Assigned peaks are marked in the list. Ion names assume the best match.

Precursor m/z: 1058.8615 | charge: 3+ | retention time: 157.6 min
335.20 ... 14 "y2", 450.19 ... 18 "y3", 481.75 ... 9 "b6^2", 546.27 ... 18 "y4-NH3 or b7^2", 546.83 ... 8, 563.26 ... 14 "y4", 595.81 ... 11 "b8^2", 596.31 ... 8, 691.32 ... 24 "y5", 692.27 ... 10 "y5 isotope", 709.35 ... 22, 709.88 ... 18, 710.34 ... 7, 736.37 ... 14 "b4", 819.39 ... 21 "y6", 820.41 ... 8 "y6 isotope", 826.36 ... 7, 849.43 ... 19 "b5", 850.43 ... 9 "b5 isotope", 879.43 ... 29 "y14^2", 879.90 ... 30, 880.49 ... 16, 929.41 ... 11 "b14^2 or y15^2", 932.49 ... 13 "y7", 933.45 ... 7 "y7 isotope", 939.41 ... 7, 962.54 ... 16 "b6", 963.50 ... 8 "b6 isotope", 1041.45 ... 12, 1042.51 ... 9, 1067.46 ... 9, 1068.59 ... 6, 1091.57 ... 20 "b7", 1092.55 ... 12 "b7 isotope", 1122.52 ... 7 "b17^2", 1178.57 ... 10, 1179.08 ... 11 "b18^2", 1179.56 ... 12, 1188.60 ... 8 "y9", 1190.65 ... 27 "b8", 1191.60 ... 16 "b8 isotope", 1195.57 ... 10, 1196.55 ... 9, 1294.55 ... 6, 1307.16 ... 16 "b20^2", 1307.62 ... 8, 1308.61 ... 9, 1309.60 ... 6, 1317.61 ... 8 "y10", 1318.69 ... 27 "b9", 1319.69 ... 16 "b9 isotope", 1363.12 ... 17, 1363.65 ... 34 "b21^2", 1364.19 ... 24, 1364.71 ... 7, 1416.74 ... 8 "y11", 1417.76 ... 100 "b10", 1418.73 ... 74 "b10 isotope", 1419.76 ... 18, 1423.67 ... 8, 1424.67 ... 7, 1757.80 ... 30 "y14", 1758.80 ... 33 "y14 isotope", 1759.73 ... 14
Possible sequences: {"[+304.2071]-GMENLLEVQVPEDVEQQLQQLDC[+57.0215]R": "99%"}
PTMs: a TMTpro tag on the N-terminus and carbamidomethylation on C23
Chemical formula: C127[13C]7H221N35[15N]2O47S2
Calculated monoisotopic mass: 3173.5658 Da
Explained intensity: 69%
Protein: Protein HGH1 homolog (HGH1, Q9BTY7)
Residues: 346-369
Precursor neutral mass: 3173.563 Da
Residues whose order the peaks leave open: G1-N4, P11-D13, C23-R24

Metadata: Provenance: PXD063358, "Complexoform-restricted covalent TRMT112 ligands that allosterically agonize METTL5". Taxonomy: Homo sapiens. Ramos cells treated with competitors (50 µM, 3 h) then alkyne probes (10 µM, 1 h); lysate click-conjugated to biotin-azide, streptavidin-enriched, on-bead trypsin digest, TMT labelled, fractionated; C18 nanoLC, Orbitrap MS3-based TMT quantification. Sample conditions: strain: Ramos; material: cells; extract: streptavidin enrichment of probe-labelled proteins (protein-directed ABPP); method: TMT multiplex, MS3, Orbitrap; multiplexed conditions: DMSO or competitors FWG-1A, FWG-1B, FWG-2A, FWG-2B (50 µM, 3 h) followed by alkyne probes FWG-3A, FWG-3B, FWG-4A, FWG-4B (10 µM, 1 h); fraction: 06. Protease: trypsin. Fragmentation was done with CID. Fragment m/z values are accurate only to about 0.5.